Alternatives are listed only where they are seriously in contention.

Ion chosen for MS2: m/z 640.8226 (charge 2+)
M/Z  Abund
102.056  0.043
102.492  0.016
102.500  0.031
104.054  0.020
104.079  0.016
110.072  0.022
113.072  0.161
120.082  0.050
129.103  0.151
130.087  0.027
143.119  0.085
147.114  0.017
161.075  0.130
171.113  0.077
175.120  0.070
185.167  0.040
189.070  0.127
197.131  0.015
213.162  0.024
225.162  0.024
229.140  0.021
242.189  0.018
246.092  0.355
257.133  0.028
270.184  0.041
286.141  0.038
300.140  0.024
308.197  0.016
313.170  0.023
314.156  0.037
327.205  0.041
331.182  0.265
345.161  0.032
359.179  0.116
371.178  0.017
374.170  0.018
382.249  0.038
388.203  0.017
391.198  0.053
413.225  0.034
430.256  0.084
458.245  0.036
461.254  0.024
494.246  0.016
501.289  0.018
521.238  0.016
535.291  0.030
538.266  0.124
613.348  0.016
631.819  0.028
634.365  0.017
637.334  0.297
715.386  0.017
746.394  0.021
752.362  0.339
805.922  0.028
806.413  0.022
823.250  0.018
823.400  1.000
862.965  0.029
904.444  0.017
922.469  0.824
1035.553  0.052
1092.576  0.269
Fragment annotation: 102.056 Imm-E, 104.054 Imm-M, 120.082 Imm-F, 143.119 GL-CO internal, 161.075 a2, 171.113 GL internal, 175.120 y1, 185.167 LV-CO internal, 189.070 b2, 213.162 LV internal, 246.092 b3, 270.184 GLV internal, 286.141 VAD internal, 331.182 a4, 359.179 b4, 374.170 y3-NH3, 391.198 y3, 458.245 b5, 521.238 y4-NH3, 538.266 y4, 631.819 parent-H2O 2+, 637.334 y5, 752.362 y6, 823.400 y7, 922.469 y8, 1035.553 y9, 1092.576 y10
Assignment: GMGLVADVFSER [0.99]
Elemental formula: C55H89N15O18S; Mass error: +5.9 ppm; Explained intensity: 79%; Cleavages seen: 9 of 11; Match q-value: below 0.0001; Protein match: Amidophosphoribosyltransferase (purF, A0A4P6HLS4); Measured neutral mass: 1279.631 Da; Stretches of unproven order: G1-M2, S10-E11

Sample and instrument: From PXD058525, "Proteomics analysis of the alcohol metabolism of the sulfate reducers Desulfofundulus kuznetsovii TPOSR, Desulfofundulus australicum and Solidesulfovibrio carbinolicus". Conditions of this sample: material: cells; genotype: wild type; treatment: electron donor: ethanol; dose: 20 mM; medium: sulfate basal medium with cobalt and vitamin B12; time: mid-exponential phase. Enzyme: trypsin. Peptides were fragmented with HCD and the spectra were recorded on Orbitrap Exploris 480.